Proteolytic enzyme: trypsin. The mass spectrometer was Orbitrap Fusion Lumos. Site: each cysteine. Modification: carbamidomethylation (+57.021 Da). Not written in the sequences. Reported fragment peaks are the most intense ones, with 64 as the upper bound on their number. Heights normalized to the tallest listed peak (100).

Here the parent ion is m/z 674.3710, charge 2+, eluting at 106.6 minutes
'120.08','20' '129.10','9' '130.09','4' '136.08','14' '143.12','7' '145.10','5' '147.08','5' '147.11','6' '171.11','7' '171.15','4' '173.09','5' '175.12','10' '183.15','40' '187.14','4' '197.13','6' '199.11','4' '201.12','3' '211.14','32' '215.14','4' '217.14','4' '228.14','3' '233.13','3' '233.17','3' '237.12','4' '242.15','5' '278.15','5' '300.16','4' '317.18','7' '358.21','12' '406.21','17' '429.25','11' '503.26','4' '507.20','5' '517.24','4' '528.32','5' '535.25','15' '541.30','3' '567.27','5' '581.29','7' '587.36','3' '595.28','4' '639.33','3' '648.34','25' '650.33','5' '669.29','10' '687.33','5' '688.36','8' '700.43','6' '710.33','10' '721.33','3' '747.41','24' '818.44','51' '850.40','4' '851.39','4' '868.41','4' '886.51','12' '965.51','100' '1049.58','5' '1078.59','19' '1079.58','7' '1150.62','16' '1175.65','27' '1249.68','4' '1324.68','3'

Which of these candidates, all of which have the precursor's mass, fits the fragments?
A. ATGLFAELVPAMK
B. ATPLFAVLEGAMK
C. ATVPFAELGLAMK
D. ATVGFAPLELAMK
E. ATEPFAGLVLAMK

B.

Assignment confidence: 0.99
Fragment matches: {"y_9": 965.51, "y_8": 818.44, "PL-CO internal": 183.15, "PL internal": 211.14, "y_11": 1175.65, "y_6": 648.34, "y_7": 747.41, "y_10": 1078.59, "y_4": 406.21, "y_5": 535.25, "PLF internal": 358.21, "PLFA internal": 429.25, "y_1-H2O": 129.10, "AV internal": 171.11, "AV-CO internal": 143.12, "y_1": 147.11, "b_2": 173.09, "a_2": 145.10, "a_3": 242.15, "y_2": 278.15, "PLFAV internal": 528.32, "TP internal": 199.11, "LEG internal": 300.16, "y_5-H2O": 517.24, "y_1-NH3": 130.09}
Likely co-fragmented peptide: VVTYWLAELVR (2+, m/z 674.88): y_1 175.12, y_6 700.43, y_7 886.51, y_8 1049.58, y_9 1150.62